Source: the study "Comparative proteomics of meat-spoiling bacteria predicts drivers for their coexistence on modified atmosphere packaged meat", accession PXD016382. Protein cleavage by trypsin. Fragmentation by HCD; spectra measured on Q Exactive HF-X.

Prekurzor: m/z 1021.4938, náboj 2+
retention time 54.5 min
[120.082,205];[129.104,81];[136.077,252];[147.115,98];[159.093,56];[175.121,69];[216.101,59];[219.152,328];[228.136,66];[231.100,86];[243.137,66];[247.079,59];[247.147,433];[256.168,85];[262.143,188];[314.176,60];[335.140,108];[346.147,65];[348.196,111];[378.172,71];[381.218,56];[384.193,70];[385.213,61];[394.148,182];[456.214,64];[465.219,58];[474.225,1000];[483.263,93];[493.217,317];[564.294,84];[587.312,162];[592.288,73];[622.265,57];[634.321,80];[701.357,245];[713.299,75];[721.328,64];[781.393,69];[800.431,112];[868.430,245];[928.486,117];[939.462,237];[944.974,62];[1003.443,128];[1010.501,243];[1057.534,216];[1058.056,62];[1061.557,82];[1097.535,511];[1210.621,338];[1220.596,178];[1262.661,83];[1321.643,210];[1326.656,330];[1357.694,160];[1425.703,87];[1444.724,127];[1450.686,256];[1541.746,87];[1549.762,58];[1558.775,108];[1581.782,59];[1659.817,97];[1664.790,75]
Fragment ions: 147.115 [y1 +K] | 262.143 [y2 +D] | 474.225 [y4 +PD] | 587.312 [y5 +L] | 701.357 [y6 +N] | 800.431 [y7 +V] | 928.486 [y8 +Q] | 1057.534 [y9 +E] | 1220.596 [y10 +Y] | 1321.643 [y11 +T] | 1450.686 [y12 +E] | 1549.762 [y13 +V] | 1664.790 [y14 +D] | 247.147 [b2 +VF] | 493.217 [b4 +MD] | 592.288 [b5 +V] | 721.328 [b6 +E] | 129.104 [y1-18] | 456.214 [y4-18] | 219.152 [a2] | 564.294 [a5] | 228.136 [internal QV] | 231.100 [internal ET] | 247.079 [internal MD] | 346.147 [internal MDV] | 394.148 [internal FMD] | 120.082 [immonium F] | 136.077 [immonium Y]
Top candidate: VFMDVETYEQVNLPDDK
Assignment confidence: 90%
Next best: -
Precursor error: +18.6 ppm
Bonds covered: 14 of 16
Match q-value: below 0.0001
Precursor neutral mass: 2040.973 Da
Order not shown by the fragments: V1-F2, P14-D15